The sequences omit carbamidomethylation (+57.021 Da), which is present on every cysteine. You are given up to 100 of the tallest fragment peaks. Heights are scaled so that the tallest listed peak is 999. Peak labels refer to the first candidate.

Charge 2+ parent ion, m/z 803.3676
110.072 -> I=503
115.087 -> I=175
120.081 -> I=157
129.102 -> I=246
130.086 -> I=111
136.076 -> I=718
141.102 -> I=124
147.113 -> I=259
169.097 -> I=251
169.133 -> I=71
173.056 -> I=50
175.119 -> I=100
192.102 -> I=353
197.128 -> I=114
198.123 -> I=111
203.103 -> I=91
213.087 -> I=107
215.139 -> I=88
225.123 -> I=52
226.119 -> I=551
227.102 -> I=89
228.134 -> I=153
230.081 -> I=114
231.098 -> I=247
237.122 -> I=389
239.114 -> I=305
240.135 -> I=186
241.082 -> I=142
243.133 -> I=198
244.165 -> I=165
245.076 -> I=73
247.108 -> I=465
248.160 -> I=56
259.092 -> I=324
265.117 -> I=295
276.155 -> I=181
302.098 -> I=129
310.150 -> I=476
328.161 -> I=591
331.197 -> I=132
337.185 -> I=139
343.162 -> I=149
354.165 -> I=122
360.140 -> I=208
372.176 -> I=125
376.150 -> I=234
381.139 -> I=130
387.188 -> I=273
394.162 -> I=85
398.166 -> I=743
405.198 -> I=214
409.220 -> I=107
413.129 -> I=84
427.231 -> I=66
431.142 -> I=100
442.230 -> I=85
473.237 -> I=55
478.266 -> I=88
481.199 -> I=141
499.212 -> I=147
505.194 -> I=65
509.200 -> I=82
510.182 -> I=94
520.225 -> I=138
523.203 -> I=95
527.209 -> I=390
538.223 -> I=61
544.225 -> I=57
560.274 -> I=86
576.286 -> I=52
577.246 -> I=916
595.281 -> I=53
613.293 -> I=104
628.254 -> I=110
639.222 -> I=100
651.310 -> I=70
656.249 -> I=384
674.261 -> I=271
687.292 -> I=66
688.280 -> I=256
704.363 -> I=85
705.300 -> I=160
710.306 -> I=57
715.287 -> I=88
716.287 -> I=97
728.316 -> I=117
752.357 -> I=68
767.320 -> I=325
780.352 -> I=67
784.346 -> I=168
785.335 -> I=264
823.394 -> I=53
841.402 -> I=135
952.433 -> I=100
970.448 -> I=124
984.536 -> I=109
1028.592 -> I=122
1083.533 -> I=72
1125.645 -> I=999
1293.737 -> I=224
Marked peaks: Imm-H = 110.072 | Imm-Y = 136.076 | a2 = 237.122 | b2-H2O = 247.108 | b2 = 265.117 | int. DDA = 302.098 | y3-H2O = 310.150 | y3 = 328.161 | int. EEL-H2O = 354.165 | int. TEE = 360.140 | int. EEL = 372.176 | b3-H2O = 376.150 | b3 = 394.162 | y4-H2O = 409.220 | y4 = 427.231 | b4-H2O = 505.194 | b4 = 523.203 | y6-H2O = 595.281 | y6 = 613.293 | y7-H2O = 710.306 | y7 = 728.316 | y8-H2O = 823.394 | y8 = 841.402 | y9-H2O = 952.433 | y9 = 970.448 | y10 = 1083.533
Peptide call: YTEELELDDAVHTA [0.99]
Modified residues: none
Molecular formula: C69H104N16O28
Calculated mass: 1604.7206 Da
Precursor mass error: +0.0 ppm
Share of listed intensity explained: 29%
Observed mass: 1604.721 Da
Termini: one end was not made by the enzyme
Stretches of unproven order: Y1-T2, D9-A10, H12-A14

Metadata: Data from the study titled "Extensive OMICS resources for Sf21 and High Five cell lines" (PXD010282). Species in the dataset: Spodoptera frugiperda and Trichoplusia ni. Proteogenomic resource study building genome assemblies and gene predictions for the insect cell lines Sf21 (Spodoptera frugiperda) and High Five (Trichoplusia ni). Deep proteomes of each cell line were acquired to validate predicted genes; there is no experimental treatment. The sample: strain: Sf21; material: cells; extract: tryptic peptides, high pH reversed-phase prefractionated; method: MaxQuant Andromeda peak list, HCD FTMS. Digestion protease: trypsin. The peak lists were processed by MaxQuant, which moves fragments of known charge to their 1+ m/z.